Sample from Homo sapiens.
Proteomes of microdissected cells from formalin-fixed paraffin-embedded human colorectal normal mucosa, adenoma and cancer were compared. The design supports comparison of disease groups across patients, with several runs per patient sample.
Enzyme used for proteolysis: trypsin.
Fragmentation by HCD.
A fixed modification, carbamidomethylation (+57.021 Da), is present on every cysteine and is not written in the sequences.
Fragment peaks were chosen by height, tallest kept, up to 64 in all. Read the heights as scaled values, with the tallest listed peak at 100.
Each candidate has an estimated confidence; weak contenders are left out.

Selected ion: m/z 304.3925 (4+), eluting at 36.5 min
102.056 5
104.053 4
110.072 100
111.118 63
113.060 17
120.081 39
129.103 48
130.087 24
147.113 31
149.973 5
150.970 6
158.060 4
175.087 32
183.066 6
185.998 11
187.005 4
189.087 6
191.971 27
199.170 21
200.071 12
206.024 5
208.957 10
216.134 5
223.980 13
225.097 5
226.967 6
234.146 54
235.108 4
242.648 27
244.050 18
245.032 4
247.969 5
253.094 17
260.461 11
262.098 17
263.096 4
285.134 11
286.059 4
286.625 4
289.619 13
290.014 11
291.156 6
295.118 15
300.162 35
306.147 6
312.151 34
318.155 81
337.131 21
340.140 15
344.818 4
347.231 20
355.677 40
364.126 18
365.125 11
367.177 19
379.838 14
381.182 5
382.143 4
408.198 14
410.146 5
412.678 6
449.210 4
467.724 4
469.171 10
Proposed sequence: DFHSEDHISK (99%)
Theoretical neutral mass: 1213.5364 Da; Mass error: +3.7 ppm; Share of listed intensity explained: 54%; Bonds covered: 8 of 9; Source protein: G kinase-anchoring protein 1 (GKAP1, Q5VSY0)
Assigned peaks: y1 (147.113), y2 (234.146), y3 (347.231), y4(2+) (242.648), y5(2+) (300.162), y7(2+) (408.198), y8(3+) (318.155), y9(3+) (367.177), y1-18 (129.103), y1-17 (130.087), y2-18 (216.134), y5-18(2+) (291.156), y6-18(2+) (355.677), y8-18(2+) (467.724), a2 (235.108), internal HS (225.097), internal DH (253.094), internal FH (285.134), internal HSED (469.171), imm(E) (102.056), imm(H) (110.072), imm(F) (120.081)